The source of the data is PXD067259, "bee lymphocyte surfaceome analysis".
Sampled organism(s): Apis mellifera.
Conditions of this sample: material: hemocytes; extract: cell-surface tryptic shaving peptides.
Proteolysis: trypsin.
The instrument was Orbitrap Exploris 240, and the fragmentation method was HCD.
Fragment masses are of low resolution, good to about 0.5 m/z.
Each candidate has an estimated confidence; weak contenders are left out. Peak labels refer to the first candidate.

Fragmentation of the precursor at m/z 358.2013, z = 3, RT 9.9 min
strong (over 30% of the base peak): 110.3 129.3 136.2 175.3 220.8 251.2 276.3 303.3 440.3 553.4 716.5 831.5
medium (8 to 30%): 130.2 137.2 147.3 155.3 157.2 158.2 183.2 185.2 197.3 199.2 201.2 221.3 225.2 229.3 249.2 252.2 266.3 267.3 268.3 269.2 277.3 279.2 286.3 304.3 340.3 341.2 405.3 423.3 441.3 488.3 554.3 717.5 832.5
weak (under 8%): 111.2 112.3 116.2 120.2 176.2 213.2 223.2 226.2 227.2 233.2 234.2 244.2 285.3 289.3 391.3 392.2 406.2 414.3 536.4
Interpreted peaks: {"175.3": "y1", "303.3": "y2", "440.3": "y3", "220.8": "y3^2+", "553.4": "y4", "185.2": "y4^3+", "716.5": "y5", "831.5": "y6", "157.2": "y1-H2O", "158.2": "y1-NH3", "285.3": "y2-H2O", "286.3": "y2-NH3", "423.3": "y3-NH3", "536.4": "y4-NH3", "225.2": "b2-NH3", "340.3": "b3-NH3", "110.3": "imm(H)", "136.2": "imm(Y)", "441.3": "y3 iso1", "554.3": "y4 iso1", "717.5": "y5 iso1", "832.5": "y6 iso1"}
Candidate peptides:
- KIDYLHQR - 99%
Chemical formula: C48H77N15O13; Calculated monoisotopic mass: 1071.5825 Da; Organism: Apis mellifera; Measured neutral mass: 1071.582 Da